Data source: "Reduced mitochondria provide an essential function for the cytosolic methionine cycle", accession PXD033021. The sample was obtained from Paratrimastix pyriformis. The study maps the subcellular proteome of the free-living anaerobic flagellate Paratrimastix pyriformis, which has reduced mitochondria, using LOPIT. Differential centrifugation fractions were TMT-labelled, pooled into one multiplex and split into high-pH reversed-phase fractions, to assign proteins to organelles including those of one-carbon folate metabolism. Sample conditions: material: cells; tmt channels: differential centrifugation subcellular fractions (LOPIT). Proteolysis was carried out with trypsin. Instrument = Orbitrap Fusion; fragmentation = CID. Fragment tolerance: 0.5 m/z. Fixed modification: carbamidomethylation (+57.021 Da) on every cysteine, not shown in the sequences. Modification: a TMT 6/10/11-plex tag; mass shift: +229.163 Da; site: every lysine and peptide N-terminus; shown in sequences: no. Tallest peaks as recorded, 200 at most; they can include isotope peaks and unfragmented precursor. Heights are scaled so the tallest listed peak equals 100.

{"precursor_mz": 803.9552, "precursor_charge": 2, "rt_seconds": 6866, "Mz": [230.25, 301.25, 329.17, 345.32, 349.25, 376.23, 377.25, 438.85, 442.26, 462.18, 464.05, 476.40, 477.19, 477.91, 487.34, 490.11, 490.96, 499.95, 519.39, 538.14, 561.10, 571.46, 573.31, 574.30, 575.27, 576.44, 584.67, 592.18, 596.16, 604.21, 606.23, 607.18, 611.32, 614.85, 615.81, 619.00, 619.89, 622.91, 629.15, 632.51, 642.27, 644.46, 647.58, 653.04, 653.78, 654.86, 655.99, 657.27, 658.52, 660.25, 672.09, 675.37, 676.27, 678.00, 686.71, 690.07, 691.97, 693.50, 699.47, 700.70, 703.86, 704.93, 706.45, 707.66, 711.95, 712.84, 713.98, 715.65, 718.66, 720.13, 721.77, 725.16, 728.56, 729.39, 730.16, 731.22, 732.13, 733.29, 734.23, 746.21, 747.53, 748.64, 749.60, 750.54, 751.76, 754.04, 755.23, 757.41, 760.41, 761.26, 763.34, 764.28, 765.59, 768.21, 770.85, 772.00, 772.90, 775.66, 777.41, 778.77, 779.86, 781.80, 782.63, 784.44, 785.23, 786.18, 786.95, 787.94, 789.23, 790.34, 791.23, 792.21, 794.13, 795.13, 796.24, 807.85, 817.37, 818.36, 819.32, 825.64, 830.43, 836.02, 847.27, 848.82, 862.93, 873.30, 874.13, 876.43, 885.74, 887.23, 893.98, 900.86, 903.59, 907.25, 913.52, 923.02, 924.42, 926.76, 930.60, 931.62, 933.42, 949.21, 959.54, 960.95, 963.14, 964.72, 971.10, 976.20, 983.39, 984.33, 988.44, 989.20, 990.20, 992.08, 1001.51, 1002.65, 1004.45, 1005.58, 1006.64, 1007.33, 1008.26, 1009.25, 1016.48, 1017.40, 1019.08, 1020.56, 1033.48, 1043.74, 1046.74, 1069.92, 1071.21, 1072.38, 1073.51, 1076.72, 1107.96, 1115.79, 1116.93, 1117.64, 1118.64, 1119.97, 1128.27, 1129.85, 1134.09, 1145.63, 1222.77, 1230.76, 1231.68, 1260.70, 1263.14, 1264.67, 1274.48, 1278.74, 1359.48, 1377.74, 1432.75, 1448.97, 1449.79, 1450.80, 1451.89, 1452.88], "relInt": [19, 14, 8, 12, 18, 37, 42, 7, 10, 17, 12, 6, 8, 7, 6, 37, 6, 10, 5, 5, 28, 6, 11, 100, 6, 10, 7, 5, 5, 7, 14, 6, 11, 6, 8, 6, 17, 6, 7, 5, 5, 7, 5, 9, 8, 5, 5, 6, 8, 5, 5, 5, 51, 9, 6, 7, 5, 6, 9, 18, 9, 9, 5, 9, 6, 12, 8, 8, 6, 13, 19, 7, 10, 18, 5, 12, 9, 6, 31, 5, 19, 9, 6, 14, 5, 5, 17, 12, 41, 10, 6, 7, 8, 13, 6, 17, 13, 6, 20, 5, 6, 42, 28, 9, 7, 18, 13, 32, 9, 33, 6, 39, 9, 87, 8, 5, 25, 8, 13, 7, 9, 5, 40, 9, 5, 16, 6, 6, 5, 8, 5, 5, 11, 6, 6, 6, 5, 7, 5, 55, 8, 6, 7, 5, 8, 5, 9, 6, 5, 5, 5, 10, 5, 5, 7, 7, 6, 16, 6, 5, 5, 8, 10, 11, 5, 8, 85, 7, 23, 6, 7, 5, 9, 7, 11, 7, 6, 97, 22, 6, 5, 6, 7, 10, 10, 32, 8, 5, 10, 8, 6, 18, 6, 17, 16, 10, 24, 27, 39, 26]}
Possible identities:
1. DFNQLWPTK, 99%
Formula: C70[13C]8H117N15[15N]2O19
Theoretical neutral mass: 1605.8921 Da
Intensity explained: 19%
Cleavages seen: 6 of 8
Residues whose order the peaks leave open: D1-N3
Matched peaks:
y1 376.23
y2 477.19
y3 574.30
y3 iso1 575.27
b3 606.23
b3 iso1 607.18
b4 734.23
y4 760.41
y4 iso1 761.26
p-H2O²⁺ 795.13
b5 847.27
y6 1001.51
b6-NH3 1016.48
b6 1033.48